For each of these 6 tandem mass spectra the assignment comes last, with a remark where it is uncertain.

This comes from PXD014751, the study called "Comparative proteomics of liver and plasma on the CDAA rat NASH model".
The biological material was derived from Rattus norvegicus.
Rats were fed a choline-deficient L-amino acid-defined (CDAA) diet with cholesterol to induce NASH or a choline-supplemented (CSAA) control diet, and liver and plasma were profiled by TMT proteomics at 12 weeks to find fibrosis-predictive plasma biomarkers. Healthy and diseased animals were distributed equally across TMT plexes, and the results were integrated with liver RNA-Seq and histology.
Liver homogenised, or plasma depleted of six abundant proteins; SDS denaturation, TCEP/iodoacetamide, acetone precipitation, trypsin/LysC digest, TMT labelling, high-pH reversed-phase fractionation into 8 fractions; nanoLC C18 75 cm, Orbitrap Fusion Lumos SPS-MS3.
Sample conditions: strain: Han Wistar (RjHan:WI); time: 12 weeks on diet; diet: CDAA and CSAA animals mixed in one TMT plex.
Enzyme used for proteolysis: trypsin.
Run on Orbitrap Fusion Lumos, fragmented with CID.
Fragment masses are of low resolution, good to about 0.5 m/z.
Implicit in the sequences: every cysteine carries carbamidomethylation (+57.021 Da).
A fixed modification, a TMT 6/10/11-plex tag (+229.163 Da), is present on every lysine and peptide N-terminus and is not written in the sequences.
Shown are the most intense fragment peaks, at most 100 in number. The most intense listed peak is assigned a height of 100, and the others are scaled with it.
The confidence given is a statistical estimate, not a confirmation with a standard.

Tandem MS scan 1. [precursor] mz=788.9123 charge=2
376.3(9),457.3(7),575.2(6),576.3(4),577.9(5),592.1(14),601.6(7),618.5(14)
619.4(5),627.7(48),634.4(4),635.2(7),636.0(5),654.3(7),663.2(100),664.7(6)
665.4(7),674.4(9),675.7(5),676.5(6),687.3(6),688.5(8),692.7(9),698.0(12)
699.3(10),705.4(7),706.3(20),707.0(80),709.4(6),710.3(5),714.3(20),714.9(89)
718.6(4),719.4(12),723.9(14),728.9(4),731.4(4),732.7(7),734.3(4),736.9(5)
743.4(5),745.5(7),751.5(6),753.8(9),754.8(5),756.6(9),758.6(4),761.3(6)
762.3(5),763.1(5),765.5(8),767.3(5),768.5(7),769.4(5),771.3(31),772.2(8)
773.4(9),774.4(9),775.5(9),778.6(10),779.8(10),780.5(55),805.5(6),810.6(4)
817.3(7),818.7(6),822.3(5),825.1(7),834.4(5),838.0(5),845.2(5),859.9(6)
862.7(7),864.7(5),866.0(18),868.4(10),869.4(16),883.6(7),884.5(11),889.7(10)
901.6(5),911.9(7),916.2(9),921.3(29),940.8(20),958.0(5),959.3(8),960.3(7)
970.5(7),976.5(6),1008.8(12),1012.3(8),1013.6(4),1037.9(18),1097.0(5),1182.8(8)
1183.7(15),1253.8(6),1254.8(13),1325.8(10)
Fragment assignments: 618.5 b4, 619.4 b4+i, 634.4 y7-18, 687.3 b5-18, 705.4 b5, 709.4 y8, 868.4 b6, 959.3 y10, 1182.8 b10, 1253.8 b11
Rank 1: IGAFSYGSGLAASF (confidence 80%)

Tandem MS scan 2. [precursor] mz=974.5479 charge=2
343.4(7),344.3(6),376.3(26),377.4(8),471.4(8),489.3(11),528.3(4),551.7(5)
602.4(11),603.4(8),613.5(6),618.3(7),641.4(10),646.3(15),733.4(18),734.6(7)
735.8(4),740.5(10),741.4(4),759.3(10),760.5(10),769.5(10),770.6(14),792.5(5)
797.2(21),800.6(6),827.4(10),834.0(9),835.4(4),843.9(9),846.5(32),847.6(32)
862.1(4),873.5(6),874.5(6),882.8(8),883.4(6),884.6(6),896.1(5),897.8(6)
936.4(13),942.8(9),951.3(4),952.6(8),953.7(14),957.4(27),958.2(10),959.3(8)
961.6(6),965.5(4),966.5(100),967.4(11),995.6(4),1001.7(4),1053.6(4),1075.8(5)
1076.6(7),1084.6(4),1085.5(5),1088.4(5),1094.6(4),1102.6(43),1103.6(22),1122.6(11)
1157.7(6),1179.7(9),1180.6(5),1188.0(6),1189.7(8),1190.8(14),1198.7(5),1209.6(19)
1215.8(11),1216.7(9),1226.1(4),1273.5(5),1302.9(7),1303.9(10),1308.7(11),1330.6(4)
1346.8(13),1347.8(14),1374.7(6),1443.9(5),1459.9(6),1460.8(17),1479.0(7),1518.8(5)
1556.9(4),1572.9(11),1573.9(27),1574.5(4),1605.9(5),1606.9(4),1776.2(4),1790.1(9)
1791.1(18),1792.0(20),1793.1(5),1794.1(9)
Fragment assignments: 376.3 y1, 377.4 y1+i, 471.4 y2-18, 489.3 y2, 528.3 b3-17, 602.4 y3, 618.3 a4, 646.3 b4, 733.4 y4, 734.6 y4+i, 759.3 b5, 846.5 y5, 873.5 b6, 961.6 y6, 965.5 p-18^2, 966.5 p-17^2, 1075.8 y7, 1084.6 b8-18, 1085.5 b8-17, 1102.6 b8, 1103.6 b8+i, 1189.7 y8, 1198.7 b9-17, 1215.8 b9, 1216.7 b9+i, 1302.9 y9, 1346.8 b10, 1459.9 b11, 1572.9 b12
Rank 1: NSNTLNNDIMLIK (confidence 99%)
Calculated monoisotopic mass: 1947.0865 Da
Specificity: one end was not made by the enzyme
Residues whose order the peaks leave open: N1-T4

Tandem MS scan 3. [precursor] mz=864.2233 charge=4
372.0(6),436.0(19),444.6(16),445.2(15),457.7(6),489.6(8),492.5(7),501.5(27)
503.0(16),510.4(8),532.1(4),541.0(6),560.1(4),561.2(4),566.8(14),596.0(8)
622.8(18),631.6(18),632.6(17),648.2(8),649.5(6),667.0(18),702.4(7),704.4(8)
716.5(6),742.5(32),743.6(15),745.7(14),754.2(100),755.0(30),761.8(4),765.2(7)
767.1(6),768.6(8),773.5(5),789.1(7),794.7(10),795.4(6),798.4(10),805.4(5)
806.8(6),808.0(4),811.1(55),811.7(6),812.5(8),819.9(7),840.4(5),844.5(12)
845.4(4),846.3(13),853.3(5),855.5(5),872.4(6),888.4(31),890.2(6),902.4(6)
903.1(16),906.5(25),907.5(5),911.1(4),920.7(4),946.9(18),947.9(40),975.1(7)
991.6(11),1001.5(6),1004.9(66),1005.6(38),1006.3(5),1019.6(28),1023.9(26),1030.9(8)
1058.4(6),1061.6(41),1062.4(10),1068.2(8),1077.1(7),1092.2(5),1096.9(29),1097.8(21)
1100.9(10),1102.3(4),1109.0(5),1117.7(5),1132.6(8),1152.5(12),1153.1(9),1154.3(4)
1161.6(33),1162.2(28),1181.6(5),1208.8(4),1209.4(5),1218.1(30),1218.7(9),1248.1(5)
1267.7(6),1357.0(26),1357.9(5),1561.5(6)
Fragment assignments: 489.6 b3, 667.0 b12^2, 704.4 b6, 742.5 y4, 743.6 y4+i, 754.2 y11^2, 805.4 b7, 888.4 b8-18, 906.5 b8, 907.5 b8+i, 946.9 y14^2, 991.6 a9, 1001.5 b9-18, 1004.9 y15^2, 1019.6 b9, 1023.9 b25^3, 1061.6 y16^2, 1096.9 y17^2, 1132.6 b10, 1161.6 y18^2, 1218.1 y19^2
Rank 1: DGSASGTTLLEALDCILPPTRPTDKPLR as its M+1 isotope (confidence 35%)

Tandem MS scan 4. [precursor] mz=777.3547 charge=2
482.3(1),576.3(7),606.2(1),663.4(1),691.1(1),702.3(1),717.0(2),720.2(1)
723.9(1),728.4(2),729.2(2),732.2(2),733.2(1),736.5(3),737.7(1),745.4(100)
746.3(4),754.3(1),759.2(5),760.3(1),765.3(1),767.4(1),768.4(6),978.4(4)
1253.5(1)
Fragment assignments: 576.3 y5, 768.4 p-18^2, 978.4 b7
Rank 1: AASM[Oxidation]QEDEQSGR (confidence 80%)

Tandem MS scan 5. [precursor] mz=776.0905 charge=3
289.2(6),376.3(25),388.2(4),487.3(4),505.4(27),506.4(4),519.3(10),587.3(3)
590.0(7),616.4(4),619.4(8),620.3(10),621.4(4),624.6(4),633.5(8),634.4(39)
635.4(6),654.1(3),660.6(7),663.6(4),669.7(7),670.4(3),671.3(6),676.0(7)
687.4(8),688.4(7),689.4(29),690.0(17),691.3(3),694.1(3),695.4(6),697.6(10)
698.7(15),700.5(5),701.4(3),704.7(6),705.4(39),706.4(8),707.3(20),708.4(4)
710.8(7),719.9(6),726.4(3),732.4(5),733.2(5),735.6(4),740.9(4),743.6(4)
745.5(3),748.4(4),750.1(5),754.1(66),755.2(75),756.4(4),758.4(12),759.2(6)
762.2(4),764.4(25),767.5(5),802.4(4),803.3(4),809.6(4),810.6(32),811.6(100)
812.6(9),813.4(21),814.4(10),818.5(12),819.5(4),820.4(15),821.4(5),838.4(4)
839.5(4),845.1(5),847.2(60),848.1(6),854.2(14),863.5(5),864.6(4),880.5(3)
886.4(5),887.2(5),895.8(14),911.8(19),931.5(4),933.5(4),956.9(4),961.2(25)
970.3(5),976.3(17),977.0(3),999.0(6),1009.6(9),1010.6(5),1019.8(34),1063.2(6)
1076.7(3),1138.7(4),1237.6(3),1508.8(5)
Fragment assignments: 376.3 y1, 487.3 y2-18, 505.4 y2, 506.4 y2+i, 616.4 y3-18, 619.4 b9^2, 634.4 y3, 635.4 y3+i, 689.4 b11-18^2, 698.7 b11^2, 705.4 y4, 706.4 y4+i, 755.2 b12^2, 811.6 b13^2, 813.4 b5, 814.4 b5+i, 818.5 y5, 819.5 y5+i, 847.2 b14^2, 911.8 b15^2, 976.3 b16^2, 1009.6 b7, 1010.6 b7+i, 1237.6 b9, 1508.8 b12
Rank 1: DTYGFPVDLTGLIAEEK (confidence 90%)
Calculated monoisotopic mass: 2325.2510 Da
Specificity: one end was not made by the enzyme
Residues whose order the peaks leave open: D1-F5, P6-V7, D8-L9, T10-G11

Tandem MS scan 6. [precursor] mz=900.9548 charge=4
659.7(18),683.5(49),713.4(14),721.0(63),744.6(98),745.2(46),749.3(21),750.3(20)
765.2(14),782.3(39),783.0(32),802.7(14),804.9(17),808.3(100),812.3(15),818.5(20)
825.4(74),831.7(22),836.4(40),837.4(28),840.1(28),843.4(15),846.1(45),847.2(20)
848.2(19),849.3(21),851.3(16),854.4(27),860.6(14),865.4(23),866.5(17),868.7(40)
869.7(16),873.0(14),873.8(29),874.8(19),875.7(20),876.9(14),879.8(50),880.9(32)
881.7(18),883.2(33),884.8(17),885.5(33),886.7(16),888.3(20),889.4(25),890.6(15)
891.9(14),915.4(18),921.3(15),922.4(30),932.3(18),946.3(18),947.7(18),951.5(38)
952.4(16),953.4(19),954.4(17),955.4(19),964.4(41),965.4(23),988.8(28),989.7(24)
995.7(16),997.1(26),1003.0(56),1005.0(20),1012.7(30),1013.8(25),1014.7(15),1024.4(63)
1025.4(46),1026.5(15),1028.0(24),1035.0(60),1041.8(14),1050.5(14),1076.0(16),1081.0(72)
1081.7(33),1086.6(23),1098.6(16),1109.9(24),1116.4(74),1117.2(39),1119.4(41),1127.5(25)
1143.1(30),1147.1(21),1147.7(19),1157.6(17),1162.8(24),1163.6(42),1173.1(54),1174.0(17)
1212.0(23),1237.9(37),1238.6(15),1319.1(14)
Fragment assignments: 749.3 y6, 831.7 b15^2, 836.4 y7, 837.4 y7+i, 947.7 b7, 964.4 y9, 965.4 y9+i, 988.8 b18^2, 1024.4 b19^2, 1081.0 b20^2, 1116.4 b21^2, 1127.5 y10, 1157.6 y21^2, 1173.1 b22^2
Rank 1: ILGAHILGPGAGEM[Oxidation]VNEAALALEYGASCEDVAR as its M+1 isotope (confidence 70%); alternatively ILGAHILGPGAGEM[Oxidation]VN[Deamidated]EAALALEYGASCEDVAR (confidence 15%); alternatively ILGAHILGP[Oxidation]GAGEMVNEAALALEYGASCEDVAR as its M+1 isotope (confidence 15%)